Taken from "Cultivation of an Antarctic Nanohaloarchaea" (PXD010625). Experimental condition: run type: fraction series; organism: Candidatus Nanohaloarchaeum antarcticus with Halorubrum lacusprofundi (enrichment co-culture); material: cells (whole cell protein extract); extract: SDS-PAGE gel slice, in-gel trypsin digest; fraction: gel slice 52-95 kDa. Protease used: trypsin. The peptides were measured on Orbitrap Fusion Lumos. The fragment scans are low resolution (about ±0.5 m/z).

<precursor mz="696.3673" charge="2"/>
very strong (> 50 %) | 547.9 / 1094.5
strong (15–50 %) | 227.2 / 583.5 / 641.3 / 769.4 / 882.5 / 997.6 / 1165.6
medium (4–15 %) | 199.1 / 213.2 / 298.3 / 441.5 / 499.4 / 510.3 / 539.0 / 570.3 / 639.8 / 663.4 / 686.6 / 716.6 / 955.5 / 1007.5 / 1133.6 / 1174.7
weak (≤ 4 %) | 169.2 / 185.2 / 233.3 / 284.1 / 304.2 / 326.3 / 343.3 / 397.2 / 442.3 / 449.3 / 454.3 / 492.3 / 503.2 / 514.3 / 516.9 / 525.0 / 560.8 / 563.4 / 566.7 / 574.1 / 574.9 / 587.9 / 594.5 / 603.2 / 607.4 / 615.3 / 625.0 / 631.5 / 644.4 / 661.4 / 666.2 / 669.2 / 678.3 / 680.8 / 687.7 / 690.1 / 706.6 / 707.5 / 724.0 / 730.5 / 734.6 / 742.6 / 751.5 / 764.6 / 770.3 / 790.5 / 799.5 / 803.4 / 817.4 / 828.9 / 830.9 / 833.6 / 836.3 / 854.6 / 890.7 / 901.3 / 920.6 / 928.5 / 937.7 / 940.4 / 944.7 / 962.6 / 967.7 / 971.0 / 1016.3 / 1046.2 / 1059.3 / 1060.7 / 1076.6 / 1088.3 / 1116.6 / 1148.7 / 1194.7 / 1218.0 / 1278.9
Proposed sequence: LLAPDLQAEHER [firm, 99%]
Precursor mass error: -0.3 ppm; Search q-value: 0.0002; Precursor neutral mass: 1390.720 Da; Residues whose order the peaks leave open: E9-H10, E11-R12
Marked peaks: y2 +ER = 304.2 | y4 +EH = 570.3 | y5 +A = 641.3 | y6 +Q = 769.4 | y7 +L = 882.5 | y7++ = 441.5 | y8 +D = 997.6 | y9 +P = 1094.5 | y9++ = 547.9 | y10 +A = 1165.6 | y10++ = 583.5 | b2 +LL = 227.2 | b3 +A = 298.3 | b5 +PD = 510.3 | y9-H2O = 1076.6 | y9-H2O++ = 539.0 | b5-H2O = 492.3 | a2 = 199.1 | y6 13C = 770.3